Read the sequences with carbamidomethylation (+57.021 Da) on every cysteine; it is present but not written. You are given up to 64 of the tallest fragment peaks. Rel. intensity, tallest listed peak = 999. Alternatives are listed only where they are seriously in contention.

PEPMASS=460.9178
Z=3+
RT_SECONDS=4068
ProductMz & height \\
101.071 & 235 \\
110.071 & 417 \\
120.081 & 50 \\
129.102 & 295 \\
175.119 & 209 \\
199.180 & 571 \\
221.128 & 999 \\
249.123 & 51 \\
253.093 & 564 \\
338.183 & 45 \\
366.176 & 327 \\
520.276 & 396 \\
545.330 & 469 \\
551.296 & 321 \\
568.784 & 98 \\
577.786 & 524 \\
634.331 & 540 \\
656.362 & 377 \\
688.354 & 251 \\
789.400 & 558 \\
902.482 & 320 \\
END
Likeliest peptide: IIDHLTHNVYR (50%); else LIDHLTHNVYR (50%)
Precursor neutral mass: 1379.732 Da
Explained peaks for the leading candidate: imm(H) (110.07), y_1 (175.12), a_2 (199.18), internal DH (253.09), y_2 (338.18), internal IDH (366.18), y_8++ (520.28), y_4 (551.30), y_9-H2O++ (568.78), y_9++ (577.79), y_10++ (634.33), y_5 (688.35), y_6 (789.40), y_7 (902.48)

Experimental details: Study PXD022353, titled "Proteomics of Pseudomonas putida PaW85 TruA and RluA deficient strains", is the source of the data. The sample was sourced from Pseudomonas putida KT2440. Cells grown in M9 glucose + casamino acids to mid-log (OD580 ~1.0); whole-cell proteome trypsin digested; label-free LC-MS/MS on Agilent 1200 nanoLC with LTQ Orbitrap XL; MaxQuant/Perseus quantification. Digestion protease: trypsin. Analysis was carried out on LTQ Orbitrap XL.